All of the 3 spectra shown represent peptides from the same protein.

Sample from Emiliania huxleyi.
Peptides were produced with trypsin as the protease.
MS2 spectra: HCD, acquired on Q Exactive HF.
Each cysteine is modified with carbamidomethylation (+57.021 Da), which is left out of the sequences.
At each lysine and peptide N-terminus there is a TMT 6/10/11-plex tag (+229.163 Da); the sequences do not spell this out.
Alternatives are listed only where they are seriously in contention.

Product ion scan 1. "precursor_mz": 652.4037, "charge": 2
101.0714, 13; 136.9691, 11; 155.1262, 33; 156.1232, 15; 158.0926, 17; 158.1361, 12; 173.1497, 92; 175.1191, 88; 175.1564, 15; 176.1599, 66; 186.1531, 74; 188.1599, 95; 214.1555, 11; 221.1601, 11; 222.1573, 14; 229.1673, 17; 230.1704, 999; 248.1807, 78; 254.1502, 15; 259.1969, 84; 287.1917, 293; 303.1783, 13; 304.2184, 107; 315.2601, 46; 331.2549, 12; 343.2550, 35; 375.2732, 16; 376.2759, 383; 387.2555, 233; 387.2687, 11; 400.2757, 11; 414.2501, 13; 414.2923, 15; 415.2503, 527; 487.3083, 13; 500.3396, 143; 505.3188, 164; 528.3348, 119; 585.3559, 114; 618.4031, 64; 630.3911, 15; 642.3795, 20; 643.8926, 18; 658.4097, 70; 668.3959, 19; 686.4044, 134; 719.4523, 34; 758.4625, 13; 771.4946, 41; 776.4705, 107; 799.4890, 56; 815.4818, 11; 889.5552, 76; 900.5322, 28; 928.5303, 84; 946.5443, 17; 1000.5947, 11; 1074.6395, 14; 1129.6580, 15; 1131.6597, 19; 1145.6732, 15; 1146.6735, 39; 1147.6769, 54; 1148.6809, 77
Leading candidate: GQIGTIEK
Estimated probability: 99%
Ions assigned:
101.0714, 13 <imm(Q)>; 136.9691, 11 <none>; 155.1262, 33 <none>; 156.1232, 15 <none>; 158.0926, 17 <none>; 158.1361, 12 <none>; 173.1497, 92 <none>; 175.1191, 88 <none>; 175.1564, 15 <none>; 176.1599, 66 <none>; 186.1531, 74 <none>; 188.1599, 95 <none>; 214.1555, 11 <none>; 221.1601, 11 <none>; 222.1573, 14 <none>; 229.1673, 17 <none>; 230.1704, 999 <intact tag>; 248.1807, 78 <none>; 254.1502, 15 <none>; 259.1969, 84 <a(1)>; 287.1917, 293 <b(1)>; 303.1783, 13 <none>; 304.2184, 107 <none>; 315.2601, 46 <none>; 331.2549, 12 <none>; 343.2550, 35 <none>; 375.2732, 16 <none>; 376.2759, 383 <y(1)>; 387.2555, 233 <a(2)>; 387.2687, 11 <none>; 400.2757, 11 <none>; 414.2501, 13 <none>; 414.2923, 15 <none>; 415.2503, 527 <b(2)>; 487.3083, 13 <y(2)-18>; 500.3396, 143 <a(3)>; 505.3188, 164 <y(2)>; 528.3348, 119 <b(3)>; 585.3559, 114 <b(4)>; 618.4031, 64 <y(3)>; 630.3911, 15 <none>; 642.3795, 20 <none>; 643.8926, 18 <precursor-17^2>; 658.4097, 70 <a(5)>; 668.3959, 19 <b(5)-18>; 686.4044, 134 <b(5)>; 719.4523, 34 <y(4)>; 758.4625, 13 <y(5)-18>; 771.4946, 41 <a(6)>; 776.4705, 107 <y(5)>; 799.4890, 56 <b(6)>; 815.4818, 11 <none>; 889.5552, 76 <y(6)>; 900.5322, 28 <a(7)>; 928.5303, 84 <b(7)>; 946.5443, 17 <none>; 1000.5947, 11 <y(7)-17>; 1074.6395, 14 <none>; 1129.6580, 15 <none>; 1131.6597, 19 <none>; 1145.6732, 15 <none>; 1146.6735, 39 <none>; 1147.6769, 54 <none>; 1148.6809, 77 <none>

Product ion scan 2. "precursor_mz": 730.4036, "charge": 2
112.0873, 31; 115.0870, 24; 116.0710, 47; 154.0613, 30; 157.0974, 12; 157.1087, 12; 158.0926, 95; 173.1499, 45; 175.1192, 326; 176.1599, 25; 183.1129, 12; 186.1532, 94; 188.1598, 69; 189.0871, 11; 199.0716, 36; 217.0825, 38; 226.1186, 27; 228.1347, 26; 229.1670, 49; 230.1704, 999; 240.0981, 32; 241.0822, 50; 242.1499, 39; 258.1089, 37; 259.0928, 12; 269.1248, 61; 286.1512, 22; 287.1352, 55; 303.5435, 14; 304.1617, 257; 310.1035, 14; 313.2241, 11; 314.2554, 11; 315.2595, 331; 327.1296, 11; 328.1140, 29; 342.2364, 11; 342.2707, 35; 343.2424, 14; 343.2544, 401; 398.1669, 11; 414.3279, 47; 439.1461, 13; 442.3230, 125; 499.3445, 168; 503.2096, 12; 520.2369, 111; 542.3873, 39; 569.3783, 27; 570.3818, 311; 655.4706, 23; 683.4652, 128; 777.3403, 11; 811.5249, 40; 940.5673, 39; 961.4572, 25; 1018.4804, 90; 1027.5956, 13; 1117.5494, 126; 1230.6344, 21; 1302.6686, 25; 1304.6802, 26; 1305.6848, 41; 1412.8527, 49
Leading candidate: IVGAIQESEER
Estimated probability: 99%
Ions assigned:
112.0873, 31 <imm(R-17)>; 115.0870, 24 <none>; 116.0710, 47 <none>; 154.0613, 30 <none>; 157.0974, 12 <internal VG>; 157.1087, 12 <y(1)-18>; 158.0926, 95 <y(1)-17>; 173.1499, 45 <none>; 175.1192, 326 <y(1)>; 176.1599, 25 <none>; 183.1129, 12 <none>; 186.1532, 94 <none>; 188.1598, 69 <none>; 189.0871, 11 <internal ES-28>; 199.0716, 36 <internal ES-18>; 217.0825, 38 <internal ES>; 226.1186, 27 <none>; 228.1347, 26 <internal VGA>; 229.1670, 49 <none>; 230.1704, 999 <intact tag>; 240.0981, 32 <internal QE-18>; 241.0822, 50 <internal EE-18>; 242.1499, 39 <internal IQ>; 258.1089, 37 <internal QE>; 259.0928, 12 <internal EE>; 269.1248, 61 <none>; 286.1512, 22 <y(2)-18>; 287.1352, 55 <y(2)-17>; 303.5435, 14 <none>; 304.1617, 257 <y(2)>; 310.1035, 14 <none>; 313.2241, 11 <none>; 314.2554, 11 <none>; 315.2595, 331 <a(1)>; 327.1296, 11 <none>; 328.1140, 29 <none>; 342.2364, 11 <none>; 342.2707, 35 <none>; 343.2424, 14 <none>; 343.2544, 401 <b(1)>; 398.1669, 11 <none>; 414.3279, 47 <a(2)>; 439.1461, 13 <none>; 442.3230, 125 <b(2)>; 499.3445, 168 <b(3)>; 503.2096, 12 <y(4)-17>; 520.2369, 111 <y(4)>; 542.3873, 39 <a(4)>; 569.3783, 27 <none>; 570.3818, 311 <b(4)>; 655.4706, 23 <a(5)>; 683.4652, 128 <b(5)>; 777.3403, 11 <y(6)>; 811.5249, 40 <b(6)>; 940.5673, 39 <b(7)>; 961.4572, 25 <y(8)>; 1018.4804, 90 <y(9)>; 1027.5956, 13 <b(8)>; 1117.5494, 126 <y(10)>; 1230.6344, 21 <none>; 1302.6686, 25 <none>; 1304.6802, 26 <none>; 1305.6848, 41 <none>; 1412.8527, 49 <none>

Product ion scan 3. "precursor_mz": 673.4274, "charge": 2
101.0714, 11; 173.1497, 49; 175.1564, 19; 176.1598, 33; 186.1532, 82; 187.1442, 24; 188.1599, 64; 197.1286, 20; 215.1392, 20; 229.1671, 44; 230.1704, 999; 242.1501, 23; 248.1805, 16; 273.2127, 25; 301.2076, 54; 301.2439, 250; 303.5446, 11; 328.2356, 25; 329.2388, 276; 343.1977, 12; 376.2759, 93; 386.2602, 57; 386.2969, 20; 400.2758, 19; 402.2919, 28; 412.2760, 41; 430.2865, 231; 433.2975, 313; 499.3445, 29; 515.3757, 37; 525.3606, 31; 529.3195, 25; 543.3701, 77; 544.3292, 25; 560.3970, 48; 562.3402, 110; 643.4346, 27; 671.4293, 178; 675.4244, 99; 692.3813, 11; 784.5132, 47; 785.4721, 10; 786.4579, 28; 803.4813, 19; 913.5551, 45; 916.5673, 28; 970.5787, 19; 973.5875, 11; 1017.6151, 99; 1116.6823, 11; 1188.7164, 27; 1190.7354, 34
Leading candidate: VTLQLEGK
Estimated probability: 99%
Ions assigned:
101.0714, 11 <imm(Q)>; 173.1497, 49 <none>; 175.1564, 19 <none>; 176.1598, 33 <none>; 186.1532, 82 <none>; 187.1442, 24 <internal TL-28>; 188.1599, 64 <none>; 197.1286, 20 <internal TL-18>; 215.1392, 20 <internal TL>; 229.1671, 44 <none>; 230.1704, 999 <intact tag>; 242.1501, 23 <internal LQ>; 248.1805, 16 <none>; 273.2127, 25 <none>; 301.2076, 54 <none>; 301.2439, 250 <a(1)>; 303.5446, 11 <none>; 328.2356, 25 <none>; 329.2388, 276 <b(1)>; 343.1977, 12 <internal TLQ>; 376.2759, 93 <y(1)>; 386.2602, 57 <none>; 386.2969, 20 <none>; 400.2758, 19 <none>; 402.2919, 28 <a(2)>; 412.2760, 41 <b(2)-18>; 430.2865, 231 <b(2)>; 433.2975, 313 <y(2)>; 499.3445, 29 <none>; 515.3757, 37 <a(3)>; 525.3606, 31 <b(3)-18>; 529.3195, 25 <none>; 543.3701, 77 <b(3)>; 544.3292, 25 <y(3)-18>; 560.3970, 48 <none>; 562.3402, 110 <y(3)>; 643.4346, 27 <a(4)>; 671.4293, 178 <b(4)>; 675.4244, 99 <y(4)>; 692.3813, 11 <none>; 784.5132, 47 <b(5)>; 785.4721, 10 <y(5)-18>; 786.4579, 28 <y(5)-17>; 803.4813, 19 <y(5)>; 913.5551, 45 <b(6)>; 916.5673, 28 <y(6)>; 970.5787, 19 <b(7)>; 973.5875, 11 <none>; 1017.6151, 99 <y(7)>; 1116.6823, 11 <none>; 1188.7164, 27 <none>; 1190.7354, 34 <none>

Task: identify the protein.
ATP synthase subunit b, chloroplastic (atpF, Q4G399).

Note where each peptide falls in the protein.
IVGAIQESEER (61-71), GQIGTIEK (128-135), VTLQLEGK (153-160).

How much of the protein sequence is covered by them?
They account for 27 of the protein's 179 residues (15%).